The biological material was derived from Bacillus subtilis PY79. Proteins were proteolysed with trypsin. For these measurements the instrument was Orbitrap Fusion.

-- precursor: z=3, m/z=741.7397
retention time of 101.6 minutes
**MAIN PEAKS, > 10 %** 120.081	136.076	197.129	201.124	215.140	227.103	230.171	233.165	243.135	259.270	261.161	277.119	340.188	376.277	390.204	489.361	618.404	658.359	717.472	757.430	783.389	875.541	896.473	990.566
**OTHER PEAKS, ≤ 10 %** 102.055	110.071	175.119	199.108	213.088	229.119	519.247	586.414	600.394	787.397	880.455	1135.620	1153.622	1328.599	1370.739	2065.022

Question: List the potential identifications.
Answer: LFEIEVPEIYDGTVELK[TMT6plex] (99%)

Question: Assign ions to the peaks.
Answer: y1 at 376.277, y3 at 618.404, y2 at 489.361, cleaved tag at 230.171, internal-PE at 227.103, immonium Y at 136.076, immonium F at 120.081, a2 at 233.165, b2 at 261.161, b3 at 390.204, internal-PEI at 340.188, y4 at 717.472, internal-EI at 243.135, y6 at 875.541, internal-VP at 197.129, internal-FE at 277.119, internal-EI-CO at 215.140, internal-TV at 201.124, y7 at 990.566, internal-PE-CO at 199.108, internal-EV at 229.119, y3-H2O at 600.394, internal-FEIE at 519.247, y8-H2O at 1135.620, immonium E at 102.055

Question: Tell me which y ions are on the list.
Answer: y1, y2, y3, y4, y6 and y7.

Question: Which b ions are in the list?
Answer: b2 and b3.

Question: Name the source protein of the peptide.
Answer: Transcription termination/antitermination protein NusA (nusA, P32727), residues 207 to 223.